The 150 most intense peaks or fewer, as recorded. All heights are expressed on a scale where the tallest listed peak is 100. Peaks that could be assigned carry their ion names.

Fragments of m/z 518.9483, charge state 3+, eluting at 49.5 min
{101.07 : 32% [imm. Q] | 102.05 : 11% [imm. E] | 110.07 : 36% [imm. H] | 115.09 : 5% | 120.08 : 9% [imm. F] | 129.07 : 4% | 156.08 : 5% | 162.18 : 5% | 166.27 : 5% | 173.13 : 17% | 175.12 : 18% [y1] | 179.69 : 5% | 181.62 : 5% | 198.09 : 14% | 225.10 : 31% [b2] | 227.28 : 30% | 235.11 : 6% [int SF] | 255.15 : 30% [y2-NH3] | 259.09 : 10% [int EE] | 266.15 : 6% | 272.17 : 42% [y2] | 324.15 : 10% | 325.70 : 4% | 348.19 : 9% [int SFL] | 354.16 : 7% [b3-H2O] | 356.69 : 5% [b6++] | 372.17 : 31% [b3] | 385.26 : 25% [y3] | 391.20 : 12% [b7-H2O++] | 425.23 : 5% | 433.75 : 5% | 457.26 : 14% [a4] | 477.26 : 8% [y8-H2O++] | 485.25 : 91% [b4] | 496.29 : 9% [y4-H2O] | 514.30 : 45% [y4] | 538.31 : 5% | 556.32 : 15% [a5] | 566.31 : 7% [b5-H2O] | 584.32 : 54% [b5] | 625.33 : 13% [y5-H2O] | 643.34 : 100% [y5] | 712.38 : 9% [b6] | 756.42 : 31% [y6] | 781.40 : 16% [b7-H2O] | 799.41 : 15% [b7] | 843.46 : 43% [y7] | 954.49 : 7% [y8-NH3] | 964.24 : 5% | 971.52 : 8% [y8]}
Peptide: HSFLVQSLEELPR, 99%
PTMs: none; Precursor mass error: +1.8 ppm; Residues whose order the peaks leave open: H1-S2

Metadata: Enzymatic digestion was performed using trypsin. Precursors were fragmented using HCD.